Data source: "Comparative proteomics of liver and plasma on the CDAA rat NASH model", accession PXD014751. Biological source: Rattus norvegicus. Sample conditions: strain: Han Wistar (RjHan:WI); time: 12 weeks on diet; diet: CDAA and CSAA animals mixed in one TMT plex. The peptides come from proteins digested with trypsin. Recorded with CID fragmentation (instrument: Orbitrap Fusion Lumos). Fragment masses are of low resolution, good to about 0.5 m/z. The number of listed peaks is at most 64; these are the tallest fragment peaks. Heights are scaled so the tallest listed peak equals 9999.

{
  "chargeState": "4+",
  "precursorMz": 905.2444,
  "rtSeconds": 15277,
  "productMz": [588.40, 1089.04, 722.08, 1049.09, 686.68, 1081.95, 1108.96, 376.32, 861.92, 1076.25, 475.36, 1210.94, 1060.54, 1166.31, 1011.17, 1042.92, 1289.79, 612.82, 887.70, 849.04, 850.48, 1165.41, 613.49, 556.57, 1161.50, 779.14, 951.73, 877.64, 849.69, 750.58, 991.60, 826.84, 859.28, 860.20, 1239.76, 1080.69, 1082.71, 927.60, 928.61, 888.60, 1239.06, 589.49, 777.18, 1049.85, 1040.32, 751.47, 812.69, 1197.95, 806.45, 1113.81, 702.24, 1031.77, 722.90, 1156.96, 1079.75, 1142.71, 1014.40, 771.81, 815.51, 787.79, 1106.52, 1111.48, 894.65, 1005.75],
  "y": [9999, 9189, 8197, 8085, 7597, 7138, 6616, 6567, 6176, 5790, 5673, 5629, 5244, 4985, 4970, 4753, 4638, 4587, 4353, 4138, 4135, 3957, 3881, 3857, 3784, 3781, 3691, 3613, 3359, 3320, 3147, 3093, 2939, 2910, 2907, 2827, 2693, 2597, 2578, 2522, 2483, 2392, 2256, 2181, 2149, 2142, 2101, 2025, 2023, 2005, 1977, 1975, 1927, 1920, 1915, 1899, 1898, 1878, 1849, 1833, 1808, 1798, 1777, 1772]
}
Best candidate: [TMT6plex]-DGSVPLLAEIFAGGC[Carbamidomethyl]AGGSQVIFTNPLEIVK[TMT6plex] 99%
Monoisotopic mass: 3616.9581 Da; Precursor error: -2.6 ppm; Intensity explained: 34%; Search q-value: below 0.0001; Taxon: Rattus norvegicus; Order not fixed by the main ion series: D1-I10, F11-A12, C15-A16, G18-S19, Q20-V21, T24-N25, P26-I29
Interpreted peaks: 588.40 y3 or b4, 1089.04 y19++, 1108.96 b21++, 376.32 y1, 475.36 y2, 1060.54 y18++, 1289.79 y9, 887.70 y14++, 1165.41 b22++, 951.73 y16++ or b18++, 859.28 y13++ or b15++, 927.60 y6, 1239.06 b23++, 1197.95 y21++, 702.24 y10++, 1031.77 y17++, 1079.75 y19-H2O++, 1142.71 y8, 815.51 y12++, 894.65 b16++